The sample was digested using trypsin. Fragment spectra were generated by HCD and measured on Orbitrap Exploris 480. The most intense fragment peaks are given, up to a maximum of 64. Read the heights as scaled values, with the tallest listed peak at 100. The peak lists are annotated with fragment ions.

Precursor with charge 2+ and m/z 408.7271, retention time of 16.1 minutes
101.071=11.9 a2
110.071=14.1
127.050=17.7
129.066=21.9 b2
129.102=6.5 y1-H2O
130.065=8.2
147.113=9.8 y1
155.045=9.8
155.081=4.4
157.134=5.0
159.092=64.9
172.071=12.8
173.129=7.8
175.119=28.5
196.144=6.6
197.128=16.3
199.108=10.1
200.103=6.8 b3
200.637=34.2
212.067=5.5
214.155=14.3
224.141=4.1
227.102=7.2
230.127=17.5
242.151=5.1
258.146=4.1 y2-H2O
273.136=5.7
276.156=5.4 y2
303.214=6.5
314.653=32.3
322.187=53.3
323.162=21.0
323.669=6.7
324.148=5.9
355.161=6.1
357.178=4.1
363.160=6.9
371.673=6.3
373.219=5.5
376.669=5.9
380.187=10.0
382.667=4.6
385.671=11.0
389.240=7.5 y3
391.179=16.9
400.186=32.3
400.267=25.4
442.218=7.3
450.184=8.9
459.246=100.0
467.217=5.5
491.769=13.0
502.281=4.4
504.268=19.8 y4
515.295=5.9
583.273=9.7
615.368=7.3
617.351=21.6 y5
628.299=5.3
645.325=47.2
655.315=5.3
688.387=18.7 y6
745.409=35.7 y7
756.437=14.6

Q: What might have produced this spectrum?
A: AGALDLEK - secure

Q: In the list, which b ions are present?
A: b2 and b3.

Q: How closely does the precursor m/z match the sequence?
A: Referenced to the computed m/z of 408.7267, the error is +0.9 ppm.

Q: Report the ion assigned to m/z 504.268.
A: m/z 504.268 is labelled y4, which refers to the last 4 residues (DLEK), charge 1+.